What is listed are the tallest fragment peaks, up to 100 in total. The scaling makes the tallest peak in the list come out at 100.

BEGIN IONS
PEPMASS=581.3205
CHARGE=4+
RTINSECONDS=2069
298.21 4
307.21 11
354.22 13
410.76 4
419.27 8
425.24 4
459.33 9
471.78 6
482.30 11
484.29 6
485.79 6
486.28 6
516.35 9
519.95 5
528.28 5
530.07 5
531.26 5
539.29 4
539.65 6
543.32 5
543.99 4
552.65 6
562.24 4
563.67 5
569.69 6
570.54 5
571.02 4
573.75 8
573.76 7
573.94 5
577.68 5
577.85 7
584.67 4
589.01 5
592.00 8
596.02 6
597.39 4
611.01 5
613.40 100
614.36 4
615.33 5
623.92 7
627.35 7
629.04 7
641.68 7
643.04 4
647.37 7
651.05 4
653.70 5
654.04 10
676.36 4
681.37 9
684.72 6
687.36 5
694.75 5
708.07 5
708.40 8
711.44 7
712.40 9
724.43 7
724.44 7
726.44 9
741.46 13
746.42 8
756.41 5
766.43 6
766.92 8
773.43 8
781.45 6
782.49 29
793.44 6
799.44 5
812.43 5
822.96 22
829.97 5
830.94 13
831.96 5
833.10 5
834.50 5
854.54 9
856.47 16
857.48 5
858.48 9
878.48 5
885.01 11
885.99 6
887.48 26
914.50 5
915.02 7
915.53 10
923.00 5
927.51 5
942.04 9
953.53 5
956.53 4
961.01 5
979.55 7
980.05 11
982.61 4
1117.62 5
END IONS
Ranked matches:
#1 ALLDGKNVNAGGHKLGLGLEFQA, good
Monoisotopic mass: 2321.2492 Da
Precursor mass error: +1.6 ppm
Bond coverage: 8 of 22
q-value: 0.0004
Protein match: Non-selective voltage-gated ion channel VDAC1 (Vdac1, Q60932)
Observed mass: 2321.253 Da
Marked peaks: 298.21 (b3) | 615.33 (b13-H2O++) | 712.40 (b7) | 756.41 (y15++) | 773.43 (b16++) | 829.97 (b17++) | 858.48 (b18++) | 915.02 (b19++) | 915.53 (b19++ M+1) | 979.55 (b20++) | 980.05 (b20++ M+1)

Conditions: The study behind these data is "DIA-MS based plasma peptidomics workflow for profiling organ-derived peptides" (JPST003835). Sample: Mus musculus. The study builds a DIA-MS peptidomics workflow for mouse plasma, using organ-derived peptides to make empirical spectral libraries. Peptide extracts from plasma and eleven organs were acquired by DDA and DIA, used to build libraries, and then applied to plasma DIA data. Sample details: material: liver; extract: endogenous peptide extract. No protease was used to prepare these peptides. These spectra were measured on timsTOF HT.